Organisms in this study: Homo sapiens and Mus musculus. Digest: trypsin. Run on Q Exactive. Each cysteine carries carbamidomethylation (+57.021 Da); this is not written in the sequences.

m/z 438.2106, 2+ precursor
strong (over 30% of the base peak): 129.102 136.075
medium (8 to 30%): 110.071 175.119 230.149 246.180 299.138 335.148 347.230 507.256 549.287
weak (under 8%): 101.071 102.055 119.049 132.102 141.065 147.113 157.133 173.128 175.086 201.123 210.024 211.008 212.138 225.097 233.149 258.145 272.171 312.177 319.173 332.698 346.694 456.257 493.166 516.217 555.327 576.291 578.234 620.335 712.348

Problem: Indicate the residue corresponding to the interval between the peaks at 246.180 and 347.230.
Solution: The gap amounts to 101.050; the matching residue is threonine (T) at residue mass 101.048.

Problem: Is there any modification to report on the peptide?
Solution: Modifications to report: none.

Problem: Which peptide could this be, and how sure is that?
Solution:
  YYSDTKV (95%)

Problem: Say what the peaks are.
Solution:
imm Y 136.075
int(TK-H2O) 212.138
int(TK) 230.149
y_2 246.180
a_2 299.138
y_3 347.230
y_5 549.287
y_6 712.348

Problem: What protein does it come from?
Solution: Electron transfer flavoprotein regulatory factor 1 (Etfrf1, Q91V16, Mus musculus), residues 80 to 86.

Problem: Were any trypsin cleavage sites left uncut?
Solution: 1, on the C-terminal side of K6.

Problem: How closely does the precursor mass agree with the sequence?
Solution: Theoretical m/z = 438.2109, thus error = -0.7 ppm.